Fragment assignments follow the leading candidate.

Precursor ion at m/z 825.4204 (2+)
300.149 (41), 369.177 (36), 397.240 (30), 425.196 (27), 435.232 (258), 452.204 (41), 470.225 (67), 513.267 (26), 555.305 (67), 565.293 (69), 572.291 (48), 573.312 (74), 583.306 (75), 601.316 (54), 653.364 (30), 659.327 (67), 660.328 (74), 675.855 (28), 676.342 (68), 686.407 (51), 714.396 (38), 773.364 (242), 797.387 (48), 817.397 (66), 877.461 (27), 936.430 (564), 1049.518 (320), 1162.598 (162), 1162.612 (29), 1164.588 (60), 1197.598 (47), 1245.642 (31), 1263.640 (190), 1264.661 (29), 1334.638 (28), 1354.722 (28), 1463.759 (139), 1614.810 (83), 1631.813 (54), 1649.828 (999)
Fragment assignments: {"precursor": 1649.83, "y7": 936.43, "y8": 1049.52, "y3": 435.23, "y6": 773.36, "y10": 1263.64, "y9": 1162.60, "y12": 1463.76, "b6-18": 583.31, "b5-18": 470.23, "y5": 659.33, "b6": 601.32, "a7": 686.41, "y4": 572.29, "b7": 714.40, "b4-18": 369.18, "y10-18": 1245.64, "b8": 877.46}
Proposed peptide: GELSTLLYNSHPYR
Probability: 99%
Modifications: none | Molecular formula: C74H112N20O23 | Error: +3.2 ppm | Intensity explained: 76% | Bond coverage: 9 of 13 | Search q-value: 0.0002 | From protein: GPI-anchor transamidase component PIGT (Pigt, Q8BXQ2) | Residues: 370-383 | Measured neutral mass: 1648.826 Da | Order taken from the database: G1-E2, L3-S4, P12-R14

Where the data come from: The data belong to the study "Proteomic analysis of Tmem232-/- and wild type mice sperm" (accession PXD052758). The sample is from Mus musculus. Conditions of this sample: material: sperm from caudal epididymis; time: 8 weeks old; multiplexed genotypes: Tmem232 knockout and wild type. The sample was digested using trypsin. Tandem mass spectra were obtained on timsTOF Pro. Note that fragments of known charge are reported as if singly charged.